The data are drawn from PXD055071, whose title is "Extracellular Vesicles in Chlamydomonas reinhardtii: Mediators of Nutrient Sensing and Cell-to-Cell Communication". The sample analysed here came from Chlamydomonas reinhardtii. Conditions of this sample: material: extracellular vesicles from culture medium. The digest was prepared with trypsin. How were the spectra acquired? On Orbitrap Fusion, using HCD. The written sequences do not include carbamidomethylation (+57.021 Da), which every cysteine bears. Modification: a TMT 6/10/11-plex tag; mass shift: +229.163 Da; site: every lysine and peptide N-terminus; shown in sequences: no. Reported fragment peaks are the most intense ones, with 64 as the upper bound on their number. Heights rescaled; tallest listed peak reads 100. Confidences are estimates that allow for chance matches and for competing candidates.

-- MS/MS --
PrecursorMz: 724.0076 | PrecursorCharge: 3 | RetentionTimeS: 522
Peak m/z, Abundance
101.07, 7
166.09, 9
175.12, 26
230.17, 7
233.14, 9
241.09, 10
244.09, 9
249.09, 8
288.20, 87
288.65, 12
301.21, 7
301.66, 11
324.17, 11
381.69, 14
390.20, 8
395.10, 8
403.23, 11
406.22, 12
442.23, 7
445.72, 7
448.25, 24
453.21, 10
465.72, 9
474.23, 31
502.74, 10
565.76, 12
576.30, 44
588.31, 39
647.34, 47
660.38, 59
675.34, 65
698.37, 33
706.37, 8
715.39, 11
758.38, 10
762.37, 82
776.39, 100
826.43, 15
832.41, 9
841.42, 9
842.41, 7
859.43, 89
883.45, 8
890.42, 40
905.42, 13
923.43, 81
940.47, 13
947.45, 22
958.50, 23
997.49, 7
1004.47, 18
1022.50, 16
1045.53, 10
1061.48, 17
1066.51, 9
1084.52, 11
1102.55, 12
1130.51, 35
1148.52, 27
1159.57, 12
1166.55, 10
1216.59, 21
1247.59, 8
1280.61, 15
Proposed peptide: AM(+15.99)QADQGGGSVM(+15.99)TSGQDIR (near certain, 99%)
Mods: oxidation on M2 and oxidation on M12; Chemical formula: C82[13C]4H145N26[15N]O34S2; Error: +0.8 ppm; Cleavages seen: 17 of 18; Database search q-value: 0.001; Taxon: Chlamydomonas reinhardtii
Ion assignments:
776.39 → y7
859.43 → y8-CH4SO
288.20 → y2
762.37 → b5
923.43 → y8
675.34 → y6
647.34 → b4
576.30 → b3
890.42 → b6
588.31 → y5
1130.51 → b10-H2O
698.37 → b5-CH4SO
1148.52 → b10
175.12 → y1
448.25 → b2
958.50 → y9-CH4SO
947.45 → b7
1216.59 → y13-CH4SO
1004.47 → b8
1061.48 → b9
1022.50 → y9
940.47 → b8-CH4SO
905.42 → y8-H2O
1102.55 → y11-CH4SO
1159.57 → y12-CH4SO
1084.52 → b10-CH4SO
403.23 → y3
502.74 → y9-H2O++
1045.53 → y10-CH4SO
453.21 → y8-H2O++
758.38 → y7-H2O
1166.55 → y11
244.09 → internal-DQ
883.45 → b7-CH4SO
1247.59 → b11
249.09 → internal-M(+15.99)T
301.21 → b1
997.49 → b9-CH4SO
230.17 → intact tag
101.07 → Imm-Q